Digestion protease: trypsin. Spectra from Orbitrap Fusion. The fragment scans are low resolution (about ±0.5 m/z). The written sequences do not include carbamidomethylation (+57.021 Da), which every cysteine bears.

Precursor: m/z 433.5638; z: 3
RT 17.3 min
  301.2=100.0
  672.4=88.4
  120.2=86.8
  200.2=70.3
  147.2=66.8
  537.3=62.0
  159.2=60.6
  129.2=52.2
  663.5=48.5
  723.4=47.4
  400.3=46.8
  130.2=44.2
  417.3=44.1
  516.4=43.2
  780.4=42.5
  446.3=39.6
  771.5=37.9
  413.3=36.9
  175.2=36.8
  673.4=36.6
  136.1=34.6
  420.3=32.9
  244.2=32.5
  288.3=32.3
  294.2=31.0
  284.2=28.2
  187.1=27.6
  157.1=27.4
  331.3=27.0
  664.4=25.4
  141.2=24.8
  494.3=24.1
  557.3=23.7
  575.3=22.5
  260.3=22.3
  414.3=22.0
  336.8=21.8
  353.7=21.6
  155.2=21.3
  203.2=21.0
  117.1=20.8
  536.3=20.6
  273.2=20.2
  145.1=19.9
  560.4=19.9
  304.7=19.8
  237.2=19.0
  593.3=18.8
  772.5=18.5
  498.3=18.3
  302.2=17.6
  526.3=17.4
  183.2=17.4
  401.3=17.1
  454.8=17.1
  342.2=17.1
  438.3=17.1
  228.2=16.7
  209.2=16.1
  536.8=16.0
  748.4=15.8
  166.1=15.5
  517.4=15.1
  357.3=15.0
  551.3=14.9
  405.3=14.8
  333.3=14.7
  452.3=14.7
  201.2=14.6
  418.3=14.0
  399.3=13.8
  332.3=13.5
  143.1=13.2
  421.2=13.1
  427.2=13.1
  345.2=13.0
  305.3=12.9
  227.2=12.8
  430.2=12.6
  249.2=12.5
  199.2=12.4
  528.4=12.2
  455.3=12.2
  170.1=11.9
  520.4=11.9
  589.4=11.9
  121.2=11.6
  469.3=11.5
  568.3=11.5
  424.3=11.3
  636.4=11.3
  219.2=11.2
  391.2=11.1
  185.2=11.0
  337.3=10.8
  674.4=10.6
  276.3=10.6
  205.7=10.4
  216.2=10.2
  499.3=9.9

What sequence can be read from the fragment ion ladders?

Precursor record: m/z 433.5638 | charge 3+ | neutral mass 1297.670 Da.

y-ion series, C-terminus onward, starting at 19.018 (water plus a proton):
y1 147.2: +128.2 = K/Q
y2 260.3: +113.1 = L/I
y3 331.3: +71.0 = A
y4 446.3: +115.0 = D
y5 575.3: +129.0 = E
y6 672.4: +97.1 = P
y7 771.5: +99.1 = V
From the last y ion to the intact peptide (MH+): 527.2 = an unread stretch

b fragments, read from the N-terminus, starting with one proton (1.007):
b2 228.2: +227.2 = a mass that would fit A + R, or K/Q + V, or L/I + N
b3 391.2: +163.0 = Y
b4 528.4: +137.2 = H

That gives {227.2}YHVPEDAL(K/Q); these steps do not settle the rest. I and L are not distinguished.

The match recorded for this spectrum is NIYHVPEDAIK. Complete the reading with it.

227.2 Da is NI, whose residues add up to 227.127.
The whole peptide comes to 1297.667 Da, against 1297.670 measured.

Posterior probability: 0.99
Explained peaks: 129.2 y1-H2O, 136.1 Y immonium, 147.2 y1, 200.2 a2, 228.2 b2, 260.3 y2, 288.3 y5²⁺, 331.3 y3, 336.8 y6²⁺, 391.2 b3, 427.2 b7²⁺, 446.3 y4, 454.8 y8²⁺, 520.4 b9²⁺, 528.4 b4, 536.3 y9²⁺, 575.3 y5, 672.4 y6, 673.4 y6 isotope, 771.5 y7, 772.5 y7 isotope